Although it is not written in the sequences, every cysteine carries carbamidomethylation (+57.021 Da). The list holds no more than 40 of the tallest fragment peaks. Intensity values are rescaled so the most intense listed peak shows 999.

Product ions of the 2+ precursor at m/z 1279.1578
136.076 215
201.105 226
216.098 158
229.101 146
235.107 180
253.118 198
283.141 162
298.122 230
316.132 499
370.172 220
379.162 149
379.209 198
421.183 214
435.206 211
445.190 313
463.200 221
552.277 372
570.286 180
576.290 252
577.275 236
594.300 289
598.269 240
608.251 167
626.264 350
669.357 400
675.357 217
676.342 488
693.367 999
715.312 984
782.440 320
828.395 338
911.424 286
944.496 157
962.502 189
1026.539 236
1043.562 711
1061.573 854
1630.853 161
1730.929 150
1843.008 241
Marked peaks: 253.118 (y2), 715.312 (y6), 828.395 (y7), 379.209 (b3), 594.300 (b5), 693.367 (b6), 962.502 (b9), 1061.573 (b10), 1630.853 (b16), 1843.008 (b18), 235.107 (y2-H2O), 576.290 (b5-H2O), 577.275 (b5-NH3), 675.357 (b6-H2O), 676.342 (b6-NH3), 944.496 (b9-H2O), 1043.562 (b10-H2O), 201.105 (int PM-CO), 216.098 (int SQ), 229.101 (int PM), 283.141 (int PAN), 298.122 (int PMS-H2O), 316.132 (int PMS), 370.172 (int PANS), 463.200 (int PMSF), 570.286 (int PANSSI), 626.264 (int PMSFY), 136.076 (imm(Y))
Peptide: QLHSQVPATVPANSSIVLPMSFYA, probable, 90%
Modifications: none; Elemental formula: C116H181N29O34S; Theoretical neutral mass: 2556.3046 Da; Share of listed intensity explained: 75%; Backbone bonds with an ion: 9 of 23; Order not shown by the fragments: Q1-H3, S4-Q5, P7-T9, P11-I16, P19-F22, Y23-A24

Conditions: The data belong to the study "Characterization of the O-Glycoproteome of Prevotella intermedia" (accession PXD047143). Sample source (organism): Prevotella intermedia ATCC 25611 = DSM 20706. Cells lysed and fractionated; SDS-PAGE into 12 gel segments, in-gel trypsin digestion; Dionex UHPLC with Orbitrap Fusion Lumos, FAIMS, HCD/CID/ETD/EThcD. Protease for the digest: trypsin. Instrument: Orbitrap Fusion Lumos.